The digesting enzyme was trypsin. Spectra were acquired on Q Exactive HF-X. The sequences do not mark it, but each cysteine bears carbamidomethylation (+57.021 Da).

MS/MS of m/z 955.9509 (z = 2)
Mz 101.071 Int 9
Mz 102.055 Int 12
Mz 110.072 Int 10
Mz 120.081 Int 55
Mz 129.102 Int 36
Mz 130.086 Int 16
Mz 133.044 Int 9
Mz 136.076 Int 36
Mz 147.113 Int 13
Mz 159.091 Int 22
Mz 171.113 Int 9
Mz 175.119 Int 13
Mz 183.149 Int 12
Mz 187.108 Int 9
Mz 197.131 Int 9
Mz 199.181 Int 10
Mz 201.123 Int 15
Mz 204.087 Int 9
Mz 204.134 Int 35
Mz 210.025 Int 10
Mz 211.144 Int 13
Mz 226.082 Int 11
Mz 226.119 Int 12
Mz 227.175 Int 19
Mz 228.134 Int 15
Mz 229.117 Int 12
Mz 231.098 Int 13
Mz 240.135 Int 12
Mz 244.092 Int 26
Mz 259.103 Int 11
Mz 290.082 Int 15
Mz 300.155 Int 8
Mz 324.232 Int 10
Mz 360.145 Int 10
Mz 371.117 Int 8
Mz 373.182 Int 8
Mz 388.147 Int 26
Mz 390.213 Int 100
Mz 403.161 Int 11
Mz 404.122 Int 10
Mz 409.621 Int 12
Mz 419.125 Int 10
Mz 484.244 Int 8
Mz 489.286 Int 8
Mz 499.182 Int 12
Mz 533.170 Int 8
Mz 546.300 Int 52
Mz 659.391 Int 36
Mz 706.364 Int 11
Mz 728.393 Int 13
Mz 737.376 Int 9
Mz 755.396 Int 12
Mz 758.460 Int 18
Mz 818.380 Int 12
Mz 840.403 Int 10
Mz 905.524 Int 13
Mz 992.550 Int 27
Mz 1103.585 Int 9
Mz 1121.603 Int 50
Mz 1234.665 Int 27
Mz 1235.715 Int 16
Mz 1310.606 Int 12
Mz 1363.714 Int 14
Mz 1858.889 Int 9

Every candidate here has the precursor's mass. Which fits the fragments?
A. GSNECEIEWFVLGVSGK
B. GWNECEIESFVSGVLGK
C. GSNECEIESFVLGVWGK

Candidate C.

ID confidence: 0.99
Matched peaks:
* 147.113 = y1 +K
* 204.134 = y2 +G
* 390.213 = y3 +W
* 489.286 = y4 +V
* 546.300 = y5 +G
* 659.391 = y6 +L
* 758.460 = y7 +V
* 905.524 = y8 +F
* 992.550 = y9 +S
* 1121.603 = y10 +E
* 1234.665 = y11 +I
* 1363.714 = y12 +E
* 259.103 = b3 +GSN
* 388.147 = b4 +E
* 129.102 = y1-18
* 130.086 = y1-17
* 187.108 = y2-17
* 373.182 = y3-17
* 1103.585 = y10-18
* 818.380 = y14-17^2+
* 371.117 = b4-17
* 171.113 = internal LG
* 226.082 = internal NE-18
* 244.092 = internal NE
* 290.082 = internal EC
* 403.161 = internal CEI
* 404.122 = internal NEC
* 419.125 = internal ECE
* 533.170 = internal NECE
* 102.055 = immonium E
* 120.081 = immonium F
* 133.044 = immonium C(cam)
* 159.091 = immonium W